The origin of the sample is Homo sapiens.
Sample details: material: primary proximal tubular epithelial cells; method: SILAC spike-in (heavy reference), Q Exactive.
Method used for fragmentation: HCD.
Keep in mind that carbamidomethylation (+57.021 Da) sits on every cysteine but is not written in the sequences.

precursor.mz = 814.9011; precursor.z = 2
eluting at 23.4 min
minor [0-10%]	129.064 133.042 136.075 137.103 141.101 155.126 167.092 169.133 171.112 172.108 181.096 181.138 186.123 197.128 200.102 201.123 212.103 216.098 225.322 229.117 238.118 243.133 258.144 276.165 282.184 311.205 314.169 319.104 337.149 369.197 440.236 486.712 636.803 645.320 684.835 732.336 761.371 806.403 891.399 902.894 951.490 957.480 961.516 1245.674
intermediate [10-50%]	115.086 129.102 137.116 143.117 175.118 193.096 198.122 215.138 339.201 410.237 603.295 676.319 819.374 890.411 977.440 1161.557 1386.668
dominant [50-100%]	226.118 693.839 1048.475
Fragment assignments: 136.075: imm. Y, 198.122: PQ-CO internal, 215.138: a2+, 226.118: PQ internal, 243.133: b2+, 339.201: PQI internal, 369.197: y3+, 410.237: PQIA internal, 440.236: y4+, 603.295: y5+, 636.803: y12-NH3++, 645.320: y12++, 684.835: y13-H2O++, 693.839: y13++, 732.336: y6+, 819.374: y7+, 890.411: y8+, 977.440: y9+, 1048.475: y10+, 1161.557: y11+, 1386.668: y13+
ID: LEPQIASASEYAHRG [high]
Modifications: none | Elemental formula: C70H109N21O24 | Calculated monoisotopic mass: 1627.7954 Da | Error: -4.8 ppm | Species: Homo sapiens